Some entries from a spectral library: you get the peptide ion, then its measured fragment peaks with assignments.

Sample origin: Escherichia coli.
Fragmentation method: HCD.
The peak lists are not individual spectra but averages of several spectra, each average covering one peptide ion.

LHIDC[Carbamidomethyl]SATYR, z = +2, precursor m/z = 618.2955
86.097 15 immonium L/I
101.071 2
109.491 2
110.072 47 immonium H
112.087 2 immonium R-NH3
124.455 7
124.465 6
124.474 7
124.491 8
124.512 5
129.102 7
136.076 7 immonium Y
138.066 3
147.113 5
157.133 2
158.092 4 y1-NH3
166.061 35
173.128 11
175.119 21 y1
178.134 11
201.123 5
207.160 2
223.155 42 a2
231.061 4
234.124 32
251.150 100 b2
253.093 5
301.784 12
321.155 2 y2-NH3
338.181 2 y2
364.234 14 b3
366.177 4 int(HID)
375.235 23
439.229 1 y3
510.266 2 y4
537.325 4
561.753 10 y9²⁺
597.298 4 y5
600.310 13
601.294 11
645.312 3
757.329 21 y6
805.404 5
872.356 42 y7
906.450 7
982.529 2
985.441 56 y8
1036.462 5
Posterior probability: 0.99

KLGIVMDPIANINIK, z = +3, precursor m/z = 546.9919
115.087 12
116.071 29
120.081 43
129.066 15
129.102 55 y1-H2O
130.086 11 y1-NH3
136.076 18
141.102 9 b3-H2O²⁺
143.118 31
147.077 13
147.113 23 y1
155.082 11
157.134 18
169.133 9
173.128 28
175.119 15
183.150 50
185.092 10
185.129 19
185.165 17
186.088 17
186.123 20
200.140 53
201.123 14
211.144 22
212.140 12
213.160 9
215.139 30
217.134 21
226.119 13
229.155 93
230.114 12
240.098 16
242.187 9 b2
244.130 22
245.129 19
247.075 10
251.151 24
260.197 10 y2
261.091 13
263.139 19
308.197 13
342.178 10 int(NIN)
364.234 16
374.240 18 y3
412.292 10 b4
413.212 18 int(ANIN)
441.773 15 y8²⁺
487.322 10 y4
511.362 28 b5
601.364 24 y5
620.340 13
633.409 45
638.352 23
642.401 20 b6
657.260 10
672.405 100 y6
739.415 13 b7-H2O
757.429 76 b7
764.450 24
785.488 16 y7
880.424 10
882.546 14 y8
893.494 13
Posterior probability: 0.99

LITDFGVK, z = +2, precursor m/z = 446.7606
120.081 19 immonium F
129.102 45 y1-H2O
130.087 11 y1-NH3
147.113 21 y1
157.098 9 int(GV)
175.119 7
184.049 4
197.129 3 int(IT-H2O)
199.181 100 a2
205.098 9 int(FG)
215.138 3 int(IT)
217.082 10 int(TD)
227.176 10 b2
229.155 5 y2-NH3
246.182 13 y2
263.102 3 int(DF)
276.173 3
302.522 4
303.203 23 y3
304.167 4 int(FGV)
320.125 7 int(DFG)
346.142 2 int(TDF-H2O)
364.149 5 int(TDF)
403.164 8
421.172 28 int(TDFG)
450.272 62 y4
502.229 3
520.242 9
565.299 11 y5
622.330 5
666.346 81 y6
676.333 5
683.417 3
761.419 4 y7-H2O
779.431 16 y7
Posterior probability: 0.99

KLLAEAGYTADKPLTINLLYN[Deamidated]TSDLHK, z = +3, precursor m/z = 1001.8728
120.081 11
129.102 100 y1-H2O
130.086 15 y1-NH3
136.076 19 immonium Y
143.118 26
147.113 19 y1
153.623 15
156.077 17
171.113 11
175.120 26
197.128 15
197.166 26
209.095 19
213.124 17
214.155 33
225.124 16
226.120 19
242.150 30
244.130 14
251.150 18
281.161 12
284.171 29 y2
294.180 13 int(PLT-H2O)
298.139 15
299.172 33
312.197 17 int(PLT)
353.217 14
355.271 25 b3
366.248 16
367.235 45
375.166 14
397.256 12 y3
426.304 21 b4
458.202 29
599.325 16 y5
622.282 14
626.390 20 b6
700.363 46 y6
739.946 17
744.378 17
815.391 43 y7
846.473 15 b8
915.433 33
947.504 15
978.460 53 y8
992.470 22
1032.387 14
1091.545 27 y9
1133.597 25 b11
1318.666 31 y11
1431.747 18 y12
1518.628 56
1589.665 14
Posterior probability: 0.99